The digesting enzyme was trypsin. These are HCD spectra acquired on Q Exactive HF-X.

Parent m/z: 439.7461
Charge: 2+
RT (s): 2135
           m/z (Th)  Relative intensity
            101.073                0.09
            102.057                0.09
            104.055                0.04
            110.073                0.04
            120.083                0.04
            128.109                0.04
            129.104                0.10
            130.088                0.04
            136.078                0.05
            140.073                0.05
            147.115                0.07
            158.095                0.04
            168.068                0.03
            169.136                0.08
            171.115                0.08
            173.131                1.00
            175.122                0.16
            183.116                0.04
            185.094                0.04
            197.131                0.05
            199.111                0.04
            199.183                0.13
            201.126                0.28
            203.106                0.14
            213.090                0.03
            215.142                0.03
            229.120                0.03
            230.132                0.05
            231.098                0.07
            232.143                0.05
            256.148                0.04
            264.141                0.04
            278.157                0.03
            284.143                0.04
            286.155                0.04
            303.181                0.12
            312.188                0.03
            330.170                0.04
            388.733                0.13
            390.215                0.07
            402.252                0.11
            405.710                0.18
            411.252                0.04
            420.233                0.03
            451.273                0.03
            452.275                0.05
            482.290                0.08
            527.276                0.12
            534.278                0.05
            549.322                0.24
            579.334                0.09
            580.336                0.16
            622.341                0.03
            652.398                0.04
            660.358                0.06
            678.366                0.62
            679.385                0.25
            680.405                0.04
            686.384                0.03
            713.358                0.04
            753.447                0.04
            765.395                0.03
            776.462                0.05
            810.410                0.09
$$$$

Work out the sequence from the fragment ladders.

The precursor appears at m/z 439.7461 with charge 2+; its neutral mass is 877.478 Da.

Here is the y series, read from the C-terminus and starting from water plus a proton (19.018):
y1 175.122: +156.104 = R
y2 232.143: +57.021 = G
y3 303.181: +71.038 = A
y4 402.252: +99.071 = V
y5 549.322: +147.070 = F
y6 678.366: +129.044 = E
MH+ - last y ion: 200.12 = possibly L/I + S, or T + V

The b ions, taken from the N-terminus, build up from a proton (1.007):
b2 201.126: +200.119 = possibly L/I + S, or T + V
b3 330.170: +129.044 = E

So far the sequence reads {200.119}EFVAGR, with masses in place of the unread parts.

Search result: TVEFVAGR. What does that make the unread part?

200.119 = TV (calculated 200.116)
Whole peptide: calculated 877.466 Da, measured 877.478.

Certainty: 0.99
Interpreted peaks:
102.057  immonium E
120.083  immonium F
158.095  y1-NH3
171.115  int. VA
173.131  a2
175.122  y1
183.116  b2-H2O
201.126  b2
229.120  int. VE
232.143  y2
286.155  y3-NH3
303.181  y3
330.170  b3
402.252  y4
549.322  y5
660.358  y6-H2O
678.366  y6